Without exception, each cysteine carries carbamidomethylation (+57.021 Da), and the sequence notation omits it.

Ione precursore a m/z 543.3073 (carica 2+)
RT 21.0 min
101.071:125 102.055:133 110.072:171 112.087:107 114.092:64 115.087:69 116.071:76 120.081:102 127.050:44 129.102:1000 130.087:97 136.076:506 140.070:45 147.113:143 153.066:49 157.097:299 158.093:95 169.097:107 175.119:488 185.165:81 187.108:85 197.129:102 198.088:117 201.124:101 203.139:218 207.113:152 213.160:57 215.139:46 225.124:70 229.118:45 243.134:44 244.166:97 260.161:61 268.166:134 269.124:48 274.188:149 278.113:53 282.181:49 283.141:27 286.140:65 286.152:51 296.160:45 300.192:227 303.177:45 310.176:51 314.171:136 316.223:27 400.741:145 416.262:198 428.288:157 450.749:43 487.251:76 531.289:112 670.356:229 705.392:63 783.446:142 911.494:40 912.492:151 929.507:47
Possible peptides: {"GVELRDIQR": "99%"}
Elemental formula: C45H80N16O15
Precursor mass error: +1.1 ppm
Matched intensity: 48%
Backbone bonds with an ion: 6 of 8
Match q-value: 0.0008
Organism: Equus caballus
Observed mass: 1084.600 Da
Residues whose order the peaks leave open: G1-V2, L4-R5
Ions assigned: 129.102 (a2), 175.119 (y1), 157.097 (b2), 670.356 (b6), 416.262 (y3), 912.492 (y7-NH3), 400.741 (y6++), 102.055 (Imm-E), 101.071 (Imm-Q), 531.289 (y4), 112.087 (Imm-R-NH3), 201.124 (internal-VE-CO), 158.093 (y1-NH3), 225.124 (internal-EL-H2O), 286.140 (b3), 286.152 (y2-NH3), 215.139 (internal-EL-CO), 303.177 (y2), 229.118 (internal-VE), 243.134 (internal-EL), 911.494 (b8)

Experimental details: The origin of the sample is Equus caballus. Sample details: material: synovial fluid; extract: ProteoMiner depleted. Protein cleavage by trypsin. Spectra from Q Exactive.